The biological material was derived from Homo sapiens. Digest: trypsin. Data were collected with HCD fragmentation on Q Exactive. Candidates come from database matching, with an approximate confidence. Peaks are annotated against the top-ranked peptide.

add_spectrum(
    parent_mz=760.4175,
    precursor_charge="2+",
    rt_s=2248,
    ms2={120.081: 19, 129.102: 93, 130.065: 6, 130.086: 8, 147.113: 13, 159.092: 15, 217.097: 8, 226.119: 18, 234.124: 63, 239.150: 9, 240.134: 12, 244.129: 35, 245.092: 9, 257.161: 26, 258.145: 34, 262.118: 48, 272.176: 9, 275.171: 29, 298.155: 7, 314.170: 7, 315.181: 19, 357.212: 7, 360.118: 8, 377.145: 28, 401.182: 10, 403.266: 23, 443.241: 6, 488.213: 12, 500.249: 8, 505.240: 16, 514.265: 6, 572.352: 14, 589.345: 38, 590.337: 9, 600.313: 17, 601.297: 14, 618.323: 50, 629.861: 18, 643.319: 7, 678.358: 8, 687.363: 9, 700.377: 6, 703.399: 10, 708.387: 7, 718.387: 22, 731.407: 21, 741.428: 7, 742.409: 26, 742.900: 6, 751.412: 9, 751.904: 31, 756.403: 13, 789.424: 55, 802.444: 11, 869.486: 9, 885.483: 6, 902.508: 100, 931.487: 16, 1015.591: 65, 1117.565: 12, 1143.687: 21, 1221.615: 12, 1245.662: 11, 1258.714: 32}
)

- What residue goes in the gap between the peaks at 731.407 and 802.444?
  The spacing comes out at 71.037. That corresponds to alanine (A), residue mass 71.037.

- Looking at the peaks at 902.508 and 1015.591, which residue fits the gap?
  Between the peaks lies a gap of 113.083, matching leucine or isoleucine (L/I), for which the residue mass is 113.084.

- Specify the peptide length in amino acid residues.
  Residues: 12.

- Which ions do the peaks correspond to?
  147.113 (y1); 275.171 (y2); 403.266 (y3); 589.345 (y4); 718.387 (y5); 789.424 (y6); 902.508 (y7); 1015.591 (y8); 1143.687 (y9); 572.352 (y9++); 1258.714 (y10); 629.861 (y10++); 703.399 (y11++); 262.118 (b2); 377.145 (b3); 505.240 (b4); 618.323 (b5); 731.407 (b6); 802.444 (b7); 931.487 (b8); 1117.565 (b9); 1245.662 (b10); 687.363 (b11++); 129.102 (y1-H2O); 130.086 (y1-NH3); 257.161 (y2-H2O); 258.145 (y2-NH3); 700.377 (y5-H2O); 885.483 (y7-NH3); 443.241 (y7-NH3++); 245.092 (b2-NH3); 360.118 (b3-NH3); 488.213 (b4-NH3); 600.313 (b5-H2O); 601.297 (b5-NH3); 678.358 (b11-H2O++); 234.124 (a2); 751.412 (p-H2O++); 751.904 (p-NH3++); 244.129 (int(DK)); 314.170 (int(LAE)); 315.181 (int(WK)); 357.212 (int(DKI)); 500.249 (int(LAEW)); 120.081 (imm F); 159.092 (imm W)

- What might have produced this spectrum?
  {"NFDKILAEWKQK": "99%"}